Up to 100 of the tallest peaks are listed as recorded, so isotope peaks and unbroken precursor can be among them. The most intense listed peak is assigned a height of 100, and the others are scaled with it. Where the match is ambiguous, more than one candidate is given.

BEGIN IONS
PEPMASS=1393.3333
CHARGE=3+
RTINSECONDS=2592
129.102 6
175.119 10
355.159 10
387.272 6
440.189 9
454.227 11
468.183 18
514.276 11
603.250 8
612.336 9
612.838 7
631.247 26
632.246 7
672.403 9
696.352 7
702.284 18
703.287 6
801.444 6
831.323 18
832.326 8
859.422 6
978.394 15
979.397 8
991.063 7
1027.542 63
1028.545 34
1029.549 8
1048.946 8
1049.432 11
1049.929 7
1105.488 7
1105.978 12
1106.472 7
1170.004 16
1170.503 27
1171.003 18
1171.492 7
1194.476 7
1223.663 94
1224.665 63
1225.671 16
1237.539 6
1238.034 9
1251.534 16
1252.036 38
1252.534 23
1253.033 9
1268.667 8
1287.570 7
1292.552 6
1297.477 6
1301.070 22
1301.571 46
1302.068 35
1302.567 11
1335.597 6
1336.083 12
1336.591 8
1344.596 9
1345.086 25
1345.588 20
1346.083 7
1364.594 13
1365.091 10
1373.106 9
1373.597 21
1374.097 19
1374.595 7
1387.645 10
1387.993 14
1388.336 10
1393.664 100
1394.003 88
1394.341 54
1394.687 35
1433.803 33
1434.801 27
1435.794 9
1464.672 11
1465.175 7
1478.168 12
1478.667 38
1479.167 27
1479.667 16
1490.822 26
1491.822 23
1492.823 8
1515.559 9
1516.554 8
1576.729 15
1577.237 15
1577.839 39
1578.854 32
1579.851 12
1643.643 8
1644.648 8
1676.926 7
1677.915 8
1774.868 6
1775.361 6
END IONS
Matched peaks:
175.119 y1
387.272 y3
672.403 y6
801.444 y7
1027.542 y9
514.276 y9(2+)
1223.663 y11
612.336 y11(2+)
1433.803 y13
1490.822 y14
1577.839 y15
1676.926 y16
468.183 b4
631.247 b5
702.284 b6
831.323 b7
978.394 b8
1194.476 b10
1297.477 b11
1515.559 b13
1643.643 b14
1048.946 b18(2+)
1105.488 b19(2+)
1170.004 b20(2+)
1251.534 b21(2+)
1301.070 b22(2+)
1344.596 b23(2+)
1373.106 b24(2+)
1478.168 b26(2+)
1292.552 b22-NH3(2+)
1336.083 b23-NH3(2+)
1364.594 b24-NH3(2+)
440.189 a4
603.250 a5
1387.645 precursor-NH3(3+)
355.159 internal-PQE
454.227 internal-PQEV
696.352 internal-PQEVLE
612.838 y11(2+) isotope
632.246 b5 isotope
703.287 b6 isotope
832.326 b7 isotope
979.397 b8 isotope
1028.545 y9 isotope
1029.549 y9 2nd isotope
1170.503 b20(2+) isotope
1171.003 b20(2+) 2nd isotope
1224.665 y11 isotope
1225.671 y11 2nd isotope
1252.036 b21(2+) isotope
1252.534 b21(2+) 2nd isotope
1253.033 b21(2+) 3rd isotope
1301.571 b22(2+) isotope
1302.068 b22(2+) 2nd isotope
1302.567 b22(2+) 3rd isotope
1336.591 b23-NH3(2+) isotope
1345.086 b23(2+) isotope
1345.588 b23(2+) 2nd isotope
1346.083 b23(2+) 3rd isotope
1365.091 b24-NH3(2+) isotope
1373.597 b24(2+) isotope
1374.097 b24(2+) 2nd isotope
1374.595 b24(2+) 3rd isotope
1434.801 y13 isotope
1435.794 y13 2nd isotope
1478.667 b26(2+) isotope
1479.167 b26(2+) 2nd isotope
1479.667 b26(2+) 3rd isotope
1491.822 y14 isotope
1492.823 y14 2nd isotope
1516.554 b13 isotope
1578.854 y15 isotope
1579.851 y15 2nd isotope
1644.648 b14 isotope
1677.915 y16 isotope
First choice: SENHYAEFSECSMKPQEVLEYVSGPIPVPEEGEVLVR (confidence 0.99)
Monoisotopic mass: 4176.9660 Da | Bond coverage: 22 of 36 | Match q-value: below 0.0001 | Protein: enoyl-[acyl-carrier-protein] reductase (Amuc_1190, B2URD0) | Location: 2-38 | Species: Akkermansia muciniphila | Observed mass: 4176.978 Da | Order taken from the database: S1-H4, S9-E10, S12-M13, P15-V18, P25-I26, P27-V28, P29-E30, G32-V34, L35-V36

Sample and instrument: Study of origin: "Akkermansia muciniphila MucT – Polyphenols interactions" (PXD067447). The material is from Akkermansia muciniphila ATCC BAA-835. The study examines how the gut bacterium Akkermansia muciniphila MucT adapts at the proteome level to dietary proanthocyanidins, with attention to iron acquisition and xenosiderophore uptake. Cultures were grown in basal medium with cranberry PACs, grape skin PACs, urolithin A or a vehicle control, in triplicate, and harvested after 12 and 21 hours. Recorded for this sample: strain: MucT (ATCC BAA-835); material: cells; medium: basal medium; treatment: vehicle control; time: 21 h. Proteins were digested with trypsin. Measured on Orbitrap Exploris 480 (HCD).